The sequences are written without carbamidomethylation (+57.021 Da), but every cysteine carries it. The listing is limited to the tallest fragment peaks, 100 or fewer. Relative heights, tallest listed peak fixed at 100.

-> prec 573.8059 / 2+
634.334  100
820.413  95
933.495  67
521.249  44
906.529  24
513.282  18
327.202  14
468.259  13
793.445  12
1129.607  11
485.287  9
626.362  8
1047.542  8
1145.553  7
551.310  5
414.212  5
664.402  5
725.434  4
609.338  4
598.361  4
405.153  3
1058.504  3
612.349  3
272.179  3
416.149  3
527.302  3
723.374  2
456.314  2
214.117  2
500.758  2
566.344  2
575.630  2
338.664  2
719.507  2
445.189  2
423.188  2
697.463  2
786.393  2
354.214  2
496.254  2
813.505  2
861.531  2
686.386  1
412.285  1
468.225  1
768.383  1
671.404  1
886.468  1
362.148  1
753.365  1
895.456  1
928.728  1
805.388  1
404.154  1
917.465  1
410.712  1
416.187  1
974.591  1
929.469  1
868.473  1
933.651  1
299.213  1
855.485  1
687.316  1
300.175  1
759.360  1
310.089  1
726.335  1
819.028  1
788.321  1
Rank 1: VNLWLVCSR
Confidence: 99%
Alternative assignments: none in contention
Molecular formula: C51H83N15O13S
Monoisotopic mass: 1145.6015 Da
Matched intensity: 71%
Bonds covered: 6 of 8
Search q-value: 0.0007
Protein match: Unconventional myosin-VI (Myo6, Q64331)
Organism: Mus musculus
Neutral mass: 1145.597 Da
Peak annotations:
ion	m/z
y4	521.249
y5	634.334
y6	820.413
y6 2+	410.712
y7	933.495
y8	1047.542
b2	214.117
b3	327.202
b4	513.282
b5	626.362
b6	725.434
y3-NH3	405.153
b4-NH3	496.254
b5-NH3	609.338
a4	485.287
int. NLW	414.212

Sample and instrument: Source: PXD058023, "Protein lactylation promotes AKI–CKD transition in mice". Organism of origin: Mus musculus. Recorded for this sample: material: kidney. The protein sample was treated with trypsin for digestion. The mass spectrometer used for acquisition was timsTOF Pro. Fragment m/z values are singly charged equivalents where a charge could be assigned, and as recorded otherwise.